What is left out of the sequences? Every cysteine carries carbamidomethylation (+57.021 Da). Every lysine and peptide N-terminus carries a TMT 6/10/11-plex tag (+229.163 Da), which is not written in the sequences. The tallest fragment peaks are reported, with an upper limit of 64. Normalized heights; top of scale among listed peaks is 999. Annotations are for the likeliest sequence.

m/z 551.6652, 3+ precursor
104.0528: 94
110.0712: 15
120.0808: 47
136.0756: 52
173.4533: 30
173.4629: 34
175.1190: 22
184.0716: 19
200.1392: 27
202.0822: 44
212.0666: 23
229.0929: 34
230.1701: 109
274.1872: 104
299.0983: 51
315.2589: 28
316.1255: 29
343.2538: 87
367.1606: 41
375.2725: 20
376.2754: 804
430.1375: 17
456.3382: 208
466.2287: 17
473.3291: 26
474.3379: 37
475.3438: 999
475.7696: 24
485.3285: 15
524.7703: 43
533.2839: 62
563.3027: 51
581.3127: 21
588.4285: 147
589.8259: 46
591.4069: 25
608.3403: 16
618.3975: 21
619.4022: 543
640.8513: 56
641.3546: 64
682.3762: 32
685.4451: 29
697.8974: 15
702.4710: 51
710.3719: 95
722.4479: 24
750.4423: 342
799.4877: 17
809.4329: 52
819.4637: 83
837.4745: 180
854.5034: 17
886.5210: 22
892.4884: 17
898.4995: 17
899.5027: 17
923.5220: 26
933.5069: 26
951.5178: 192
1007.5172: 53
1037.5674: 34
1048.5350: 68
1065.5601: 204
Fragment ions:
* 376.2754 = y1 +K
* 475.3438 = y2 +V
* 588.4285 = y3 +L
* 702.4710 = y4 +N
* 343.2538 = b1 +I
* 456.3382 = b2 +L
* 619.4022 = b3 +Y
* 750.4423 = b4 +M
* 837.4745 = b5 +S
* 951.5178 = b6 +N
* 1065.5601 = b7 +N
* 685.4451 = y4-17
* 799.4877 = y5-17
* 886.5210 = y6-17
* 819.4637 = b5-18
* 933.5069 = b6-18
* 1048.5350 = b7-17
* 315.2589 = a1
* 591.4069 = a3
* 722.4479 = a4
* 923.5220 = a6
* 1037.5674 = a7
* 184.0716 = internal-SN-18
* 202.0822 = internal-SN
* 229.0929 = internal-NN
* 316.1255 = internal-SNN
* 104.0528 = imm(M)
* 136.0756 = imm(Y)
* 230.1701 = whole tag
Best candidate: ILYMSNNLVK
Confidence: 99%
Not ruled out: none found
Mods: only the fixed ones | Molecular formula: C70[13C]8H131N15[15N]2O19S | Monoisotopic mass: 1651.9737 Da | Explained intensity: 78% | Cleavages seen: 9 of 9 | Protein's organism: Homo sapiens | Neutral mass: 1651.974 Da

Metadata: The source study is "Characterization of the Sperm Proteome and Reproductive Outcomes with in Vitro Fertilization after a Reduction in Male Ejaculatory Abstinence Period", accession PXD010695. The sample analysed here came from Homo sapiens. Conditions of this sample: material: sperm from semen; clinical group: normal. Protease for the digest: trypsin. Mass spectrometer Orbitrap Fusion, fragmentation HCD.